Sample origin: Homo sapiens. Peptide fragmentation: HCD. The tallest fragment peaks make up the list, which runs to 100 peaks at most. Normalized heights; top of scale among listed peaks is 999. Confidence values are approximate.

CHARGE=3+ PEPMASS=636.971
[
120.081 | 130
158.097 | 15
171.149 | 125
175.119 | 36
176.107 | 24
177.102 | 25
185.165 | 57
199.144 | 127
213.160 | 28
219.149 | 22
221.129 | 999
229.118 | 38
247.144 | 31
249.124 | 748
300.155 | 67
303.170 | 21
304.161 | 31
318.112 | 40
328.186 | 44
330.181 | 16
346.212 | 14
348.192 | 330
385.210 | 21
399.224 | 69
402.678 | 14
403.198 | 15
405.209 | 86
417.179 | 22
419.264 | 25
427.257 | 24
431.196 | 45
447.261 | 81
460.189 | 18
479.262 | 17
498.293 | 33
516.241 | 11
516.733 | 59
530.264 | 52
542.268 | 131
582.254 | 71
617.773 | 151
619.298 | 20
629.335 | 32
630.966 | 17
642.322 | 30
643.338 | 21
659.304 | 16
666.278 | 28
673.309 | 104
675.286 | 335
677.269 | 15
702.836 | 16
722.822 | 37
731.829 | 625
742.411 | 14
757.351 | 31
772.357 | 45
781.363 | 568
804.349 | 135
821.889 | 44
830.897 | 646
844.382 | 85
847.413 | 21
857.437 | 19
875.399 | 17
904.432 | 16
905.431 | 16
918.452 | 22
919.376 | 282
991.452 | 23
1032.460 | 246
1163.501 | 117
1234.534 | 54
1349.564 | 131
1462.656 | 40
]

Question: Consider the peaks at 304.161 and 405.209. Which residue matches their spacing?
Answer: The gap is 101.048, which matches threonine (T), residue mass 101.048.

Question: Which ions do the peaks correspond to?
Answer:
175.119 y(1)
304.161 y(2)
405.209 y(3)
542.268 y(4)
673.309 y(5)
804.349 y(6)
402.678 y(6)^2
919.376 y(7)
460.189 y(7)^2
1032.460 y(8)
516.733 y(8)^2
1163.501 y(9)
582.254 y(9)^2
1234.534 y(10)
617.773 y(10)^2
1349.564 y(11)
675.286 y(11)^2
1462.656 y(12)
731.829 y(12)^2
781.363 y(13)^2
830.897 y(14)^2
904.432 y(15)^2
249.124 b(2)
348.192 b(3)
447.261 b(4)
666.278 y(11)-18^2
722.822 y(12)-18^2
772.357 y(13)-18^2
821.889 y(14)-18^2
330.181 b(3)-18
221.129 a(2)
419.264 a(4)
630.966 p-18^3
185.165 int(VI-28)
213.160 int(VI)
219.149 int(FV-28)
229.118 int(ID)
247.144 int(FV)
300.155 int(IDA)
318.112 int(DAM)
328.186 int(VID)
346.212 int(FVV)
399.224 int(VIDA)
427.257 int(VVID)
431.196 int(IDAM)
120.081 imm. F

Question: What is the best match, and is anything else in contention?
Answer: {"TFVVIDAMLDMMHTER": 0.99}
Probable co-eluting peptide: VVQEYIDAFSDYANFK/3 at m/z 636.97, with b(2) 199.144, y(4) 479.262, y(5) 642.322, y(6) 757.351, y(7) 844.382, b(8) 918.452, y(8) 991.452